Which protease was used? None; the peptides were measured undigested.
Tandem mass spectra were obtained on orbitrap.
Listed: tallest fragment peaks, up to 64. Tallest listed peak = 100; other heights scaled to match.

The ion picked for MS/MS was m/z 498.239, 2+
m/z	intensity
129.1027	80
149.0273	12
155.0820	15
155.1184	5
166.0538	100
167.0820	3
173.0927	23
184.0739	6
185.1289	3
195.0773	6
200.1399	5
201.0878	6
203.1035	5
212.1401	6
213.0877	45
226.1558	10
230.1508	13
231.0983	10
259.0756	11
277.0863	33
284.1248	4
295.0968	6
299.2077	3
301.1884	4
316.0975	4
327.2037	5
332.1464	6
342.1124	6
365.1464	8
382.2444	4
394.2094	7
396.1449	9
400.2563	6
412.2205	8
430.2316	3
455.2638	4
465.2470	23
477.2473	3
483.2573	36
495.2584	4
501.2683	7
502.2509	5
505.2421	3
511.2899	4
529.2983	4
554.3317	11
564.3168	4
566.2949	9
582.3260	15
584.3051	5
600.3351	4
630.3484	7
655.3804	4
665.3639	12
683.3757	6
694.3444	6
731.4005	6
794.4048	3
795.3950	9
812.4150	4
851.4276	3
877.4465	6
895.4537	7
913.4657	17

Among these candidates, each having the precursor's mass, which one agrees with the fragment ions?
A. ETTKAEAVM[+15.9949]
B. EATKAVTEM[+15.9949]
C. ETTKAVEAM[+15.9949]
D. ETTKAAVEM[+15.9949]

Final answer: B, EATKAVTEM[+15.9949].

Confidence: very high
Peaks accounted for: 166.05 (y_1), 483.26 (b_5-18), 277.09 (y_2-18), 173.09 (a_2), 582.33 (b_6-18), 231.10 (y_2-64), 795.40 (y_7), 396.14 (y_3), 412.22 (b_4-18), 630.35 (y_6-64), 501.27 (b_5), 295.10 (y_2), 731.40 (y_7-64), 400.26 (int. TKAV), 332.15 (y_3-64), 201.09 (b_2), 694.34 (y_6), 683.38 (b_7-18), 502.25 (y_5-64), 301.19 (int. ATK), 600.34 (b_6), 284.12 (b_3-18), 812.42 (b_8-18), 430.23 (b_4), 299.21 (int. KAV)